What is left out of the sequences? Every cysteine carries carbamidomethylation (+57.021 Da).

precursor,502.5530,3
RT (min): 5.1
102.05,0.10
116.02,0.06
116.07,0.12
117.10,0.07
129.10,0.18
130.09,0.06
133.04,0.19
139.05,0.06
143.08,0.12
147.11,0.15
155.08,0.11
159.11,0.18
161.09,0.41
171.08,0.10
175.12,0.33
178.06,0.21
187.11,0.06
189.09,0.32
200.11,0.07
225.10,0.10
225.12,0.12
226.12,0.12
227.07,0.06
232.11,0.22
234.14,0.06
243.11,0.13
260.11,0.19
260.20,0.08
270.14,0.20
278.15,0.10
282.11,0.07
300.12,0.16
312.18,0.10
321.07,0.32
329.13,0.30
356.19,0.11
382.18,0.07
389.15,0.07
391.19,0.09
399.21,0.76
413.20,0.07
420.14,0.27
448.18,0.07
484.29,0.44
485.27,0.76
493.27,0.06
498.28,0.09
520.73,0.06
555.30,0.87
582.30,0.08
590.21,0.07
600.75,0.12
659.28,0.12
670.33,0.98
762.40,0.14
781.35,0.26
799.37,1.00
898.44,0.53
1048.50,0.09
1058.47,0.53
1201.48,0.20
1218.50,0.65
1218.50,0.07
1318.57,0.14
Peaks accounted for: 175.12 y1 +R | 312.18 y2 +H | 399.21 y3 +S | 200.11 y3++ | 498.28 y4 +V | 555.30 y5 +G | 278.15 y5++ | 670.33 y6 +D | 799.37 y7 +E | 898.44 y8 +V | 1058.47 y9 +C | 1218.50 y10 +C | 659.28 y11++ +V | 189.09 b2 +TS | 448.18 b4 +VC | 382.18 y3-NH3 | 781.35 y7-H2O | 391.19 y7-H2O++ | 520.73 y9-H2O++ | 1201.48 y10-NH3 | 600.75 y10-H2O++ | 171.08 b2-H2O | 270.14 b3-H2O | 590.21 b5-H2O | 161.09 a2 | 159.11 internal-SV-CO | 187.11 internal-SV | 225.10 internal-SH | 232.11 internal-VC-CO | 260.11 internal-VC | 321.07 internal-CC | 389.15 internal-CVE | 420.14 internal-VCC | 102.05 imm(E) | 133.04 imm(C(cam))
Sequences that fit:
  TSVCCVEDGVSHR, probability 99%
PTMs: only the fixed ones
Formula: C58H96N20O23S2
Precursor error: -1.8 ppm
Backbone bonds with an ion: 11 of 12
Precursor neutral mass: 1504.637 Da
Stretches of unproven order: T1-S2

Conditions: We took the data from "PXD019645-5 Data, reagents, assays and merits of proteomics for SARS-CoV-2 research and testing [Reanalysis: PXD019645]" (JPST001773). Deep-scale proteomes of cell line models used in SARS-CoV-2 research (Calu-3, Caco-2, ACE2-transfected A549, Vero E6) and proteome changes upon viral infection of Vero E6 cells, reanalysed here. Proteolysis was carried out with trypsin. Instrument of acquisition: Orbitrap Fusion Lumos.